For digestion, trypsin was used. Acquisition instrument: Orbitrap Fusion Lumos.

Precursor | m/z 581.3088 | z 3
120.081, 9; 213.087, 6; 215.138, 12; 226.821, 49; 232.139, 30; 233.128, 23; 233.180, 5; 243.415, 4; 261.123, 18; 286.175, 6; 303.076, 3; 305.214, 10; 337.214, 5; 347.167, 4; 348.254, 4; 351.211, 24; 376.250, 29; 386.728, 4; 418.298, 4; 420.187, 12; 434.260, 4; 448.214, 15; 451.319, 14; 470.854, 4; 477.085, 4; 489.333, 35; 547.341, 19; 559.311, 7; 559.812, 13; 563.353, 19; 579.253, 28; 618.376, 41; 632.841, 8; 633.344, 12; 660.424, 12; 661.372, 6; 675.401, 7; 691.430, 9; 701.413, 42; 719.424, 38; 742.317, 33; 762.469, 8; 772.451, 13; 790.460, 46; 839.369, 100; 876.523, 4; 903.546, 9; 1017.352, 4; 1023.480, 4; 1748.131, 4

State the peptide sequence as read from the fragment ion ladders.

Precursor record: m/z 581.3088 | charge 3+ | neutral mass 1740.905 Da.

y ladder as read from the C-terminus, with water plus a proton (19.018) as the base:
y2 232.139: +213.121 = tentatively G + R, or N + V, order unknown
y3 347.167: +115.028 = D
y4 448.214: +101.047 = T
y5 579.253: +131.039 = M
y6 742.317: +163.064 = Y
y7 839.369: +97.052 = P
y9 1023.480: +184.111 = tentatively A + L/I, order unknown
Final y -> MH+: 718.43 = an unassigned stretch

We read the b series from the N-terminus, starting from a proton (1.007):
b1 376.250: +375.243 = A with the terminal +304.21
b2 489.333: +113.083 = L/I
b3 618.376: +129.043 = E
b4 719.424: +101.048 = T
b5 790.460: +71.036 = A
b6 903.546: +113.086 = L/I

These steps get as far as (tmtpro)-ALETALPYMTD<213.121>, leaving the gaps open. Leu and Ile weigh the same, so both are written L.

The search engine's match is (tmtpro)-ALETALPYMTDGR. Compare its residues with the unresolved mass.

Gap 213.121 -> GR (213.123)
Its calculated mass is 1740.904 Da, and the precursor gives 1740.905.

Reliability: almost certain
Annotated peaks: y2 232.14 | int. PY-CO 233.13 | int. PY 261.12 | int. TAL 286.18 | cleaved tag 305.21 | y3 347.17 | a1 348.25 | b1 376.25 | y7++ 420.19 | y4 448.21 | b2 489.33 | y5 579.25 | b3 618.38 | a4 691.43 | b4-H2O 701.41 | b4 719.42 | y6 742.32 | a5 762.47 | b5-H2O 772.45 | b5 790.46 | y7 839.37 | b6 903.55 | y9 1023.48